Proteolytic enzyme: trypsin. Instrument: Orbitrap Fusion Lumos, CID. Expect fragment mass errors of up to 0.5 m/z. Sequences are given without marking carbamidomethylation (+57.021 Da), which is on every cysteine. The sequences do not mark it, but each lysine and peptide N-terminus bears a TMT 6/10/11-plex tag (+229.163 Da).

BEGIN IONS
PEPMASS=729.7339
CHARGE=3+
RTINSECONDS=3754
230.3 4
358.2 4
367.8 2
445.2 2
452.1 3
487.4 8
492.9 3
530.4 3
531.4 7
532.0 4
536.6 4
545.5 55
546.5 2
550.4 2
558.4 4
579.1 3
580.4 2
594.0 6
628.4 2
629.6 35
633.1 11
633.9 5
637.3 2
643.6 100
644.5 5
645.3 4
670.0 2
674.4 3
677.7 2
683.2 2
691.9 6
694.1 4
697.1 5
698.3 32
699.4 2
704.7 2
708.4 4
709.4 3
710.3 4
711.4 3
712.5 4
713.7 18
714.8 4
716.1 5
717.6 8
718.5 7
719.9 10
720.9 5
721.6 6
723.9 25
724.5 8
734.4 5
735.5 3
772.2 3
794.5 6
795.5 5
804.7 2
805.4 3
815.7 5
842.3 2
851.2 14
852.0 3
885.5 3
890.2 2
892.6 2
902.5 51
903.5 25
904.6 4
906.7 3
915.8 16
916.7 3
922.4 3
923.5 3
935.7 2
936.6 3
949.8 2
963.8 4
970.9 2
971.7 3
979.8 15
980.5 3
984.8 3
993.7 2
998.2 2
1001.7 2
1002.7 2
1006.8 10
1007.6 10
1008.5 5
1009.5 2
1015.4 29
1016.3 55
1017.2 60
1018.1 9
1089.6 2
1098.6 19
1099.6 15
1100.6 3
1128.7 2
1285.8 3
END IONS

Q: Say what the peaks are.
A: 580.4 = y6, 637.3 = y7, 734.4 = y8, 805.4 = y9, 902.5 = y10, 1098.6 = y12, 772.2 = y14++, 815.7 = y15++, 851.2 = y16++, 915.8 = y17++, 358.2 = b1, 487.4 = b2, 558.4 = b3, 1089.6 = b6, 545.5 = b6++, 1285.8 = b8, 643.6 = b8++, 691.9 = b9++, 804.7 = b12++, 719.9 = y13-H2O++ or y13-NH3++, 723.9 = precursor-H2O+++, 735.5 = y8 13C, 903.5 = y10 13C, 1099.6 = y12 13C

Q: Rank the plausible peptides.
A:
1. QEASSKPVPAPGGGGFSR | 99%

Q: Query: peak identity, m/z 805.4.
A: m/z 805.4: y9, the last 9 residues (APGGGGFSR), charge 1+.

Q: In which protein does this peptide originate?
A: Zinc finger protein 516 (ZNF516, Q92618), residues 910 to 927.

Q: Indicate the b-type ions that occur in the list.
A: b1, b2, b3, b6, b8, b9 and b12.